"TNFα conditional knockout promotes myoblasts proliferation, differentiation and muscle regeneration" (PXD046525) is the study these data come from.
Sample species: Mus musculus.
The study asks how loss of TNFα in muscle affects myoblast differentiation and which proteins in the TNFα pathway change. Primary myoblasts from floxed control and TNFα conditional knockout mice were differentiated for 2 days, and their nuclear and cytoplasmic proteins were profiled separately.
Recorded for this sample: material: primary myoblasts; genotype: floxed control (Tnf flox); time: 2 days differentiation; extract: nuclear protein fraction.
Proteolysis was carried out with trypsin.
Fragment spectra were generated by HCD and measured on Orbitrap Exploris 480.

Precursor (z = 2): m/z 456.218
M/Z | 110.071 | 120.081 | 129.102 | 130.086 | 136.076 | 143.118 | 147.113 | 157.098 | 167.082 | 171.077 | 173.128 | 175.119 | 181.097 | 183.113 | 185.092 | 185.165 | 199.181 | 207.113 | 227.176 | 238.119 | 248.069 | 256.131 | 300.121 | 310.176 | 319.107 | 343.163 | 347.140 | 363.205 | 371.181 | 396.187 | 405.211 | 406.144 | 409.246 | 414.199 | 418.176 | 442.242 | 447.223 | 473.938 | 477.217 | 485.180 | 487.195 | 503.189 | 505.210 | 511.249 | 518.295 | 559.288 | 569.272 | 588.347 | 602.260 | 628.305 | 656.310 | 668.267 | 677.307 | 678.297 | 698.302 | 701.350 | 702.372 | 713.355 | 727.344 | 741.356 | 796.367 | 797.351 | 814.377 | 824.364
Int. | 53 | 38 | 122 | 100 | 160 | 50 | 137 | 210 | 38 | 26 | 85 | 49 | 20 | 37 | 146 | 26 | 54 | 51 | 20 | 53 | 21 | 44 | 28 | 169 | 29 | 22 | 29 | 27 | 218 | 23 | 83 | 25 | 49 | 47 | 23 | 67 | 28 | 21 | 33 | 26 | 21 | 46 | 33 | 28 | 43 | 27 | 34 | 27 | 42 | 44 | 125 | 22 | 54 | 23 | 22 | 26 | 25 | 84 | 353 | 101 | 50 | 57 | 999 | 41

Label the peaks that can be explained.
129.102 (y_1-H2O) | 130.086 (y_1-NH3) | 136.076 (immonium Y) | 147.113 (y_1) | 157.098 (a_2) | 167.082 (b_2-H2O) | 185.092 (b_2) | 238.119 (b_3-H2O) | 248.069 (internal-SC[+57.0215]) | 256.131 (b_3) | 310.176 (y_2) | 319.107 (internal-ASC[+57.0215]) | 343.163 (b_4) | 347.140 (internal-SC[+57.0215]V) | 409.246 (y_3) | 418.176 (internal-ASC[+57.0215]V) | 485.180 (b_5-H2O) | 503.189 (b_5) | 569.272 (y_4) | 602.260 (b_6) | 656.310 (y_5) | 727.344 (y_6) | 796.367 (y_7-H2O) | 797.351 (y_7-NH3) | 814.377 (y_7)

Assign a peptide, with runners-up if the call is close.
PSASC[+57.0215]VYK
Match confidence: 99%

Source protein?
Vitamin K-dependent gamma-carboxylase (Ggcx, Q9QYC7), residues 339 to 346.

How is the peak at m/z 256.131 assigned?
For m/z 256.131, the assignment is b_3: the first 3 residues (PSA), charge 1+.

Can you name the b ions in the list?
b2, b3, b4, b5 and b6.

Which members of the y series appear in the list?
y1, y2, y3, y4, y5, y6 and y7.